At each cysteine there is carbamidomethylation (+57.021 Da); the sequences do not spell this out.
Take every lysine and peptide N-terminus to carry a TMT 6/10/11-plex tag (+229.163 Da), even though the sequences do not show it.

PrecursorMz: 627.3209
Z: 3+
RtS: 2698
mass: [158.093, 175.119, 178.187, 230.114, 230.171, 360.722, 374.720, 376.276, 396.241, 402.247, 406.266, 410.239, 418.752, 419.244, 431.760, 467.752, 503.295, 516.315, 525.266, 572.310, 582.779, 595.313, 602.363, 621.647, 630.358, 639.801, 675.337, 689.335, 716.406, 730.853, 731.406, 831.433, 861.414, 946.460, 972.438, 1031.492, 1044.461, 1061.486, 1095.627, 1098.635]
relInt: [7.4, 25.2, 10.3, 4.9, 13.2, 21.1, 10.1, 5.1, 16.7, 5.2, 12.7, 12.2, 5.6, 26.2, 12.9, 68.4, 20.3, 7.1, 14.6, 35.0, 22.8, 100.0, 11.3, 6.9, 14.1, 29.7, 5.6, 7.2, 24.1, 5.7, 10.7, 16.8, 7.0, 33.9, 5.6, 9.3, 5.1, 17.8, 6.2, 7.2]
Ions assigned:
* 467.752 = b6++
* 946.460 = y8
* 639.801 = b9++
* 175.119 = y1
* 716.406 = y6
* 582.779 = b8++
* 503.295 = y4
* 1061.486 = y9
* 831.433 = y7
* 525.266 = b7++
* 630.358 = b3-NH3
* 230.171 = whole tag
* 410.239 = b5++
* 602.363 = y5
* 731.406 = b4-NH3
* 374.720 = b4++
* 158.093 = y1-NH3
* 689.335 = b10++
* 516.315 = b2-NH3
* 621.647 = prec-NH3+++
* 730.853 = b11-H2O++
* 402.247 = y3
* 1044.461 = y9-NH3
* 230.114 = int(TQ)
Sequences that fit:
1. RFNTAN(+0.98)DDNVTQVR	99%
Mass error: +1.2 ppm | Matched intensity: 58% | Cleavages seen: 9 of 13 | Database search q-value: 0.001 | Protein: Catalase (CAT, P04040) | Measured neutral mass: 1878.941 Da | Order taken from the database: R1-T4, Q12-V13

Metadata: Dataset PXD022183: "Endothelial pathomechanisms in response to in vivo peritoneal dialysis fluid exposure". The biological material was derived from Homo sapiens. Enzyme: trypsin. Fragmentation was carried out by HCD, with Q Exactive as the instrument.